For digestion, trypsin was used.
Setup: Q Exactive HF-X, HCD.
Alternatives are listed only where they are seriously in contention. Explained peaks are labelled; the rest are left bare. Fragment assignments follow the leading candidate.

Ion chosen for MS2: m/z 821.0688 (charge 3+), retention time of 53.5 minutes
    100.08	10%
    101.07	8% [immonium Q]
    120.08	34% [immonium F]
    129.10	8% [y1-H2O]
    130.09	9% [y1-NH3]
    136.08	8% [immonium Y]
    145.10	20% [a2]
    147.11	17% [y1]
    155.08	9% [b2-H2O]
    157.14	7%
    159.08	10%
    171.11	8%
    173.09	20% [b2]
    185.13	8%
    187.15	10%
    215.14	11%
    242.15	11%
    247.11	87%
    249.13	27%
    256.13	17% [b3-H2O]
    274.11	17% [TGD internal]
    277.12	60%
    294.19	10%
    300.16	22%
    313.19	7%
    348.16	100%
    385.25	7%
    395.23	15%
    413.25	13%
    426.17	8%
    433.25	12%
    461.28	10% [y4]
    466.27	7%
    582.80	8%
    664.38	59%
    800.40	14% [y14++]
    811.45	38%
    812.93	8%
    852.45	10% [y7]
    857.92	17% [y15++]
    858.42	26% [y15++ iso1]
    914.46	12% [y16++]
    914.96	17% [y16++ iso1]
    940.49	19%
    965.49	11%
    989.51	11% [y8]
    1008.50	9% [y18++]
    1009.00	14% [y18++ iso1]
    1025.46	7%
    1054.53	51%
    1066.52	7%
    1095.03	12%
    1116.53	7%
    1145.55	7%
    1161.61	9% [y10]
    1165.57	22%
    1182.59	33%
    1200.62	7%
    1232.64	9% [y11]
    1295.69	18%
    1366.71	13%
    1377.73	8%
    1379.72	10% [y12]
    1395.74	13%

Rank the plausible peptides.
ATTGDSTIDGYFATAHYLDQSVK (99%)
Probably mixed in: FEALQNEFPTATFK (2+), giving b2 277.12, y2 294.19, b3 348.16, y3 395.23, y4 466.27, y6 664.38, y7 811.45, y8 940.49, y9 1054.53, y10 1182.59, y11 1295.69, y12 1366.71